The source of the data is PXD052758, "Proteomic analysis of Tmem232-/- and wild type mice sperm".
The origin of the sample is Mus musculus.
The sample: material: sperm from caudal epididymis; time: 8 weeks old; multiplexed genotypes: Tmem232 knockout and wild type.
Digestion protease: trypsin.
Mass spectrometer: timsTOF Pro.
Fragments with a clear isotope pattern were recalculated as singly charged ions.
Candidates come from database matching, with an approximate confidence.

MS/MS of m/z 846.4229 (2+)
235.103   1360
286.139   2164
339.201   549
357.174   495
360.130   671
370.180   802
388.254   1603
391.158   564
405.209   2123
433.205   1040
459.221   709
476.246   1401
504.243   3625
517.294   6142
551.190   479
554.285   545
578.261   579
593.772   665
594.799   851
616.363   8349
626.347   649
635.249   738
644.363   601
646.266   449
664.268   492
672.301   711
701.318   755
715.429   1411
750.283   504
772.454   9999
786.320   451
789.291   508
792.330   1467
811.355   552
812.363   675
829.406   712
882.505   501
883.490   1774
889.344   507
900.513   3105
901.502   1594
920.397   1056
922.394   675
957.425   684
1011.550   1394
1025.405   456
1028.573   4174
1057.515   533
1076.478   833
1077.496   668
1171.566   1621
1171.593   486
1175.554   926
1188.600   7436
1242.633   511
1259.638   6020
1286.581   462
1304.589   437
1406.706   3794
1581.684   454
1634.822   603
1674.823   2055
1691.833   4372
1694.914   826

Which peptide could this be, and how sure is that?
GLDFAC[Carbamidomethyl]QQGVVELQK (prob. 99%)

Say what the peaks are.
b3 (286.139) | internal-AC[Carbamidomethyl]Q (360.130) | y3 (388.254) | a4 (405.209) | b4 (433.205) | a5 (476.246) | b5 (504.243) | y4 (517.294) | y10++ (594.799) | y5 (616.363) | b6-H2O (646.266) | b6 (664.268) | y6 (715.429) | y7 (772.454) | b7 (792.330) | y8-H2O (882.505) | y8-NH3 (883.490) | y8 (900.513) | b8 (920.397) | y9-NH3 (1011.550) | y9 (1028.573) | b10 (1076.478) | y10-NH3 (1171.566) | b11 (1175.554) | y10 (1188.600) | y11 (1259.638) | b12-H2O (1286.581) | b12 (1304.589) | y12 (1406.706) | y14 (1634.822) | p (1691.833)

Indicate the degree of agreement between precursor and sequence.
m/z calculated: 846.4247. Resulting error: -2.1 ppm.

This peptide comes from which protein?
Bactericidal permeability-increasing protein (Bpi, Q67E05), residues 40 to 54.